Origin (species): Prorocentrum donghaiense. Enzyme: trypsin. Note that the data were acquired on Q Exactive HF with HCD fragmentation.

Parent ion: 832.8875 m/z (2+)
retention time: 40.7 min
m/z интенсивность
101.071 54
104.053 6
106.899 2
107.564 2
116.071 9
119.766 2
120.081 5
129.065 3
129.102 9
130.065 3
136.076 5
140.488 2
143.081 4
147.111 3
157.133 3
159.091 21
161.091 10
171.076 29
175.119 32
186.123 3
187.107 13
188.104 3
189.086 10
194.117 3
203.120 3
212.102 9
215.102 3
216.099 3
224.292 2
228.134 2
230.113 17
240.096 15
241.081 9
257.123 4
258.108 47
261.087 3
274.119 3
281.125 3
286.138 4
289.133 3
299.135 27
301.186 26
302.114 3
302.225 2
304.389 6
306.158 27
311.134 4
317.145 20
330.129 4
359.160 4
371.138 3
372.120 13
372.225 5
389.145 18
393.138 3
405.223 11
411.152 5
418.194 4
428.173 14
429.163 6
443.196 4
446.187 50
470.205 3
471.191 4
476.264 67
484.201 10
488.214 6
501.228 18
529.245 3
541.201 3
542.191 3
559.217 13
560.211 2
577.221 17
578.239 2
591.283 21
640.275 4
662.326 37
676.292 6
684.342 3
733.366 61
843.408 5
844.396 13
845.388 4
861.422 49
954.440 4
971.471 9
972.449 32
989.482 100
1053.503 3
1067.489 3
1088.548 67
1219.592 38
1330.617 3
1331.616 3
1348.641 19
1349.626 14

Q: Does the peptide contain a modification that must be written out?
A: No.

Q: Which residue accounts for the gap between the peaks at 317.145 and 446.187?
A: The difference is 129.042, which corresponds to glutamate (E), residue mass 129.043.

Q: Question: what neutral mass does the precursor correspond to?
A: Neutral mass: 1663.760 Da; formula: (m/z − 1.00728) × 2.

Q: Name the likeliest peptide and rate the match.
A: {"STQEMVQQAADAVMR": 0.99}

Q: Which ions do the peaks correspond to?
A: 989.48 -> y9; 1088.55 -> y10; 476.26 -> y4; 733.37 -> y7; 101.07 -> Imm-Q; 446.19 -> b4; 861.42 -> y8; 258.11 -> internal QE; 1219.59 -> y11; 662.33 -> y6; 175.12 -> y1; 972.45 -> y9-NH3; 171.08 -> b2-H2O; 306.16 -> y2; 299.14 -> b3-H2O; 591.28 -> y5; 317.15 -> b3; 1348.64 -> y12; 389.15 -> internal QEM; 230.11 -> internal TQ; 577.22 -> b5; 240.10 -> internal QE-H2O; 428.17 -> b4-H2O; 844.40 -> y8-NH3; 559.22 -> b5-H2O; 405.22 -> y3; 189.09 -> b2; 161.09 -> a2; 971.47 -> y9-H2O; 212.10 -> internal TQ-H2O; 104.05 -> Imm-M; 488.21 -> internal QEMV; 676.29 -> b6; 429.16 -> b4-NH3; 843.41 -> y8-H2O; 143.08 -> internal AA; 418.19 -> a4; 286.14 -> internal DAV; 257.12 -> internal QQ; 261.09 -> internal EM; 289.13 -> y2-NH3; 371.14 -> internal QEM-H2O; 1331.62 -> y12-NH3; 1330.62 -> y12-H2O; 228.13 -> internal VQ

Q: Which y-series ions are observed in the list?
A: y1, y2, y3, y4, y5, y6, y7, y8, y9, y10, y11 and y12.

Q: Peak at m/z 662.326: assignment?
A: The identity of the m/z 662.326 peak is y6: the last 6 residues (ADAVMR), charge 1+.